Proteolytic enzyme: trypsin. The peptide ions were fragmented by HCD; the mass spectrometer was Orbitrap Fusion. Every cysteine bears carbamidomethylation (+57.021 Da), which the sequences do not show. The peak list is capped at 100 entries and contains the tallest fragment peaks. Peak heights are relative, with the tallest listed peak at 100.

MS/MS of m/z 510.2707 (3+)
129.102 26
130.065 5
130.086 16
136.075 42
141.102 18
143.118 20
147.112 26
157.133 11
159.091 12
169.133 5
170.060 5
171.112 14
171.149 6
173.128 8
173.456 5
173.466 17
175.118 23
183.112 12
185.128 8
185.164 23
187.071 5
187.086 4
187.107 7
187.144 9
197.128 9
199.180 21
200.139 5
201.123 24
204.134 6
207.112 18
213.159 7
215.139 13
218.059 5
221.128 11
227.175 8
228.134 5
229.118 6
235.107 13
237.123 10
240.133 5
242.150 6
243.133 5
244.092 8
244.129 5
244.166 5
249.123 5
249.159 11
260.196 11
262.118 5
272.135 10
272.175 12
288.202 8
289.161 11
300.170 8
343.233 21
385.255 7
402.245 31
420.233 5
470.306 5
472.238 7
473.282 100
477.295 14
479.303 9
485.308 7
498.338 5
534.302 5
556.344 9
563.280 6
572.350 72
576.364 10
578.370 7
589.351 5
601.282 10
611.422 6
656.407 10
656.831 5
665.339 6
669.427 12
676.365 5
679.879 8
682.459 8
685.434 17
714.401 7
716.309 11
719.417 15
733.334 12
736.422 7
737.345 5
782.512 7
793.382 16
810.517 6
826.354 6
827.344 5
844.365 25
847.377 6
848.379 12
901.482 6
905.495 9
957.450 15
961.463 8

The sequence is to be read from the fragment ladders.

A neutral mass of 1527.790 Da follows from the precursor at m/z 510.2707 with charge 3+.

y ladder from the C-terminus, baseline water + proton = 19.018:
y1 175.118: +156.100 = R
y2 289.161: +114.043 = N
y3 402.245: +113.084 = L/I
y4 473.282: +71.037 = A
y5 572.350: +99.068 = V
y6 685.434: +113.084 = L/I
Taking the last y ion from MH+ leaves 843.36 = a stretch of undetermined residues

With a proton (1.007) as the starting point, the b ladder from the N-terminus reads:
b2 244.129: +243.122 = a gap that fits D + K, or R + S (order open)
b4 472.238: +228.109 = a gap that fits D + L/I, or E + V, or M + P (order open)
b5 601.282: +129.044 = E
b6 716.309: +115.027 = D
b7 844.365: +128.056 = Q
b8 957.450: +113.085 = L/I

The steps fix [243.122 Da][228.109 Da]EDQLVALNR, where a mass stands for residues that they leave open. Any L could be I.

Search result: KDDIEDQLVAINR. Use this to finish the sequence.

KD weighs 243.122, for the gap of 243.122.
DI weighs 228.111, for the gap of 228.109.
The peptide's calculated mass is 1527.789 Da.

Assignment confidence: 99%
Interpreted peaks: 175.118 [y1], 244.129 [b2], 272.135 [y2-NH3], 289.161 [y2], 402.245 [y3], 472.238 [b4], 473.282 [y4], 572.350 [y5], 601.282 [b5], 685.434 [y6], 716.309 [b6], 826.354 [b7-H2O], 827.344 [b7-NH3], 844.365 [b7], 957.450 [b8]